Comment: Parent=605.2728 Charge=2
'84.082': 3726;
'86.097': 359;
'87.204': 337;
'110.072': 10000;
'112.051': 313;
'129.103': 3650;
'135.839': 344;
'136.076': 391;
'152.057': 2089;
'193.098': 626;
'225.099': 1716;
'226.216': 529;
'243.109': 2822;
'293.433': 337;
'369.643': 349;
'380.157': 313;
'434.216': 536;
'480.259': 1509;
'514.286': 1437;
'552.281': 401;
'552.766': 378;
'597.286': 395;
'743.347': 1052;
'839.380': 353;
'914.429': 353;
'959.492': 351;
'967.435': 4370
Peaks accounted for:
- 84.08: immonium K-NH3
- 86.10: immonium L/I
- 129.10: y1-H2O+
- 136.08: immonium Y
- 225.10: b2-H2O+
- 243.11: b2+
- 967.44: y8+
Peptide call: NQEEGNYDLK (confidence 0.60)

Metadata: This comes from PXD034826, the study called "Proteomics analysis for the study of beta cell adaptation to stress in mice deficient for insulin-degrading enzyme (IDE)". Material from Mus musculus was analysed. The sample: strain: NOD; material: pancreatic islets. The protein sample was treated with trypsin for digestion. Tandem mass spectra were obtained on timsTOF. Fragments with a clear isotope pattern were recalculated as singly charged ions.